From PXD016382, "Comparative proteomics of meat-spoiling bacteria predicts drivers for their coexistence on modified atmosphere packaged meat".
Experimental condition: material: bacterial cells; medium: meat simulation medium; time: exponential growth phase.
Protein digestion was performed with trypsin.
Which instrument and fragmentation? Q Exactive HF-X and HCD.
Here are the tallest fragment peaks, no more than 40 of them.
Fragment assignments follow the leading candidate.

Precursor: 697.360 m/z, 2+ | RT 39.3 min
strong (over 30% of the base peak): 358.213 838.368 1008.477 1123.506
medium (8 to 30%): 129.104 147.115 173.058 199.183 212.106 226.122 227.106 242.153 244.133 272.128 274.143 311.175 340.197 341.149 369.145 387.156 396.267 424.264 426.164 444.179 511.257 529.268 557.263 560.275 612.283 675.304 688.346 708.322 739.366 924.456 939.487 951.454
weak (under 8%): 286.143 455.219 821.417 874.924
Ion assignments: y1 147.115, y8 708.322, y1-H2O 129.104, y3-NH3 274.143, precursor-H2O²⁺ 688.346
Ranked matches:
#1 YPQALISGDTGSGK | 0.60
#2 other | 0.40
Observed mass: 1392.705 Da